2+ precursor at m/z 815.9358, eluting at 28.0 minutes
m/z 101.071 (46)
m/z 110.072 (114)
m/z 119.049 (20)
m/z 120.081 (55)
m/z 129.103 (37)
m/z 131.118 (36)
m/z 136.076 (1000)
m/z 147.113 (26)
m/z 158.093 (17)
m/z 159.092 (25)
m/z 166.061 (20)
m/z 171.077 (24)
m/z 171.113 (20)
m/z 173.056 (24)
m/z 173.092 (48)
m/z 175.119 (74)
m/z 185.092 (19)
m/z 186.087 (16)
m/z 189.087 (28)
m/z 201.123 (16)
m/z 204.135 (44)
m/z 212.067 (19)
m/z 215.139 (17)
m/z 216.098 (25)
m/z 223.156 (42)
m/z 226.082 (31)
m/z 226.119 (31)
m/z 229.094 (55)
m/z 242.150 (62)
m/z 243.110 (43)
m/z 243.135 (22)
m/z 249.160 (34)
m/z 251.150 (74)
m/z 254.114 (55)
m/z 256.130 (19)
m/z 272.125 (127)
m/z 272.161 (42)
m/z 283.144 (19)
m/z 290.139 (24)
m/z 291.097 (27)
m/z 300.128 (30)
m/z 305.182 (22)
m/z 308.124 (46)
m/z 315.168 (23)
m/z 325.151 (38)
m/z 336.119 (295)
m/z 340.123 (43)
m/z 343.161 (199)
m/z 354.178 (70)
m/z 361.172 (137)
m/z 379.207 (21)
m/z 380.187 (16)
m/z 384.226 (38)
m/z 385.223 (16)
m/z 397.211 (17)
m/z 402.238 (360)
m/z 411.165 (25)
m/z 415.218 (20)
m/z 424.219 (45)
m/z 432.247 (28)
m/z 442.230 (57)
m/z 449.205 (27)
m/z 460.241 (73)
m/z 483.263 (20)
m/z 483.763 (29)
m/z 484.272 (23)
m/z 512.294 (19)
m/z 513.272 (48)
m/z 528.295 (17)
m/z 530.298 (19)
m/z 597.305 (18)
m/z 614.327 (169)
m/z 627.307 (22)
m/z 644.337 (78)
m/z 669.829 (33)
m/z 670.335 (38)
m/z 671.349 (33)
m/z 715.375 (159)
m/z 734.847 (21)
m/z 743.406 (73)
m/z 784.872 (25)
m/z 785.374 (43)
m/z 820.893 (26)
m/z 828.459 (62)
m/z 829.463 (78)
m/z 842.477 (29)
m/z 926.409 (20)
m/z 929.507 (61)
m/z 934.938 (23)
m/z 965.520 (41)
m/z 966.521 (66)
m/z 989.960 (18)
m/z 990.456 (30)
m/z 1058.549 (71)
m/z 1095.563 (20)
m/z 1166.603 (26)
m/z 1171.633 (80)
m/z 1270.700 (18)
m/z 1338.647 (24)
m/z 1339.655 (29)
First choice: STTAVIESVVNQPTGK
Posterior probability: 0.99
Formula: C69H119N19O26
Monoisotopic mass: 1629.8574 Da
Error: -0.2 ppm
Share of listed intensity explained: 32%
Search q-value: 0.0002
From protein: Fatty acid synthase subunit beta (FAS1, P07149)
Protein positions: 1373-1388
Organism: Saccharomyces cerevisiae
Termini: one end was not made by the enzyme
Residues whose order the peaks leave open: S1-T2
Interpreted peaks: 402.238 is y4, 343.161 is b4-H2O, 361.172 is b4, 272.125 is b3-H2O, 1171.633 is y11, 644.337 is y6, 460.241 is b5, 743.406 is y7, 1058.549 is y10, 929.507 is y9, 442.230 is b5-H2O, 513.272 is y5-NH3, 101.071 is imm Q, 204.135 is y2, 272.161 is int. TAV, 384.226 is y4-H2O, 129.103 is y1-H2O, 842.477 is y8, 432.247 is a5, 189.087 is b2, 147.113 is y1, 290.139 is b3, 171.077 is b2-H2O, 627.307 is y6-NH3, 305.182 is y3, 415.218 is int. ESVV, 530.298 is y5, 256.130 is int. PTG, 1270.700 is y12

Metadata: Species of origin: Saccharomyces cerevisiae. Yeast grown in YPD to OD600 1.0; bead-beater lysis; anti-FLAG or IgG bead pull-down of tagged bait; on-bead reduction, alkylation, trypsin digestion; C18 desalting; nanoLC (PepMap C18, 70 min gradient) on Q Exactive HF, DDA; Proteome Discoverer search with phosphosites. Sample details: material: affinity-purified protein complexes from cell lysate; medium: YPD rich medium; time: grown to OD600 1.0; extract: anti-FLAG or IgG bead affinity purification, on-bead trypsin digest. The protease used was trypsin. Instrument: Q Exactive HF; fragmentation: HCD.